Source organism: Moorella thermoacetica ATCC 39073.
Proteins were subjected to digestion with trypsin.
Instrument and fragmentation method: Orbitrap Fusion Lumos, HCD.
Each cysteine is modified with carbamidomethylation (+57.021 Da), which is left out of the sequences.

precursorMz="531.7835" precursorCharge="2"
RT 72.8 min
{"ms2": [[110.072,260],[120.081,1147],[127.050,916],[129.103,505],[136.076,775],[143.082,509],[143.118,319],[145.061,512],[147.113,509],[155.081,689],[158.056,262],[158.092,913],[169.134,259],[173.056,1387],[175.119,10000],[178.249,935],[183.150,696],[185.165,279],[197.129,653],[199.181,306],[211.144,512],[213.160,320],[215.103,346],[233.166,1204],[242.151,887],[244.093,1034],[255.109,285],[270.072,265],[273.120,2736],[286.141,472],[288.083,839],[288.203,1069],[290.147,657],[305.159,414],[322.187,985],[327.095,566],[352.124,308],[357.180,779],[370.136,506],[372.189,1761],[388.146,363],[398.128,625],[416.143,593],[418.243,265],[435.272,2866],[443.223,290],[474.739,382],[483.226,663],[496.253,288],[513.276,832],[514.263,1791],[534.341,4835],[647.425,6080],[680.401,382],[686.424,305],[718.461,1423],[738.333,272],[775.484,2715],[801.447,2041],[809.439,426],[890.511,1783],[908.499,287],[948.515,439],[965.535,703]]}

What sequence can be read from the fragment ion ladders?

The precursor m/z of 531.7835 at charge 2+ translates to a neutral mass of 1061.552 Da.

y-ion ladder, read starting at the C-terminus, from H2O plus a proton (19.018):
y1 175.119: +156.101 = R
y2 322.187: +147.068 = F
y3 435.272: +113.085 = L/I
y4 534.341: +99.069 = V
y5 647.425: +113.084 = L/I
y6 718.461: +71.036 = A
y7 775.484: +57.023 = G
y8 890.511: +115.027 = maybe D
Difference between MH+ and the last y ion: 172.05 = a gap (could be D + G, in either order)

In the b series, reading runs from the N-terminus and begins at a proton (1.007):
b2 173.056: +172.049 = a gap (could be D + G, in either order)
b3 288.083: +115.027 = maybe D
b? 416.143: +128.060 = a gap (could be Q, or A + G, in either order)

These singly charged ions give only part of the sequence: [gap 172.049][gap 115.027]GALVLFR. L stands for leucine or isoleucine, which have the same mass.

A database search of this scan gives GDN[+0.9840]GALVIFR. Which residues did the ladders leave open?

Gap 172.049 -> GD (172.048)
Gap 115.027 -> N[+0.9840] (115.027)
The whole peptide comes to 1061.551 Da, against 1061.552 measured.

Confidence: secure, 99%
Identified fragments:
* 120.081 = immonium F
* 145.061 = a2
* 158.092 = y1-NH3
* 173.056 = b2
* 175.119 = y1
* 185.165 = int LV-CO
* 213.160 = int LV
* 242.151 = int GAL
* 244.093 = int N[+0.9840]GA
* 270.072 = b3-H2O
* 288.083 = b3
* 305.159 = y2-NH3
* 322.187 = y2
* 327.095 = b4-H2O
* 357.180 = int N[+0.9840]GAL
* 388.146 = a5
* 398.128 = b5-H2O
* 416.143 = b5
* 418.243 = y3-NH3
* 435.272 = y3
* 534.341 = y4
* 647.425 = y5
* 718.461 = y6
* 775.484 = y7
* 890.511 = y8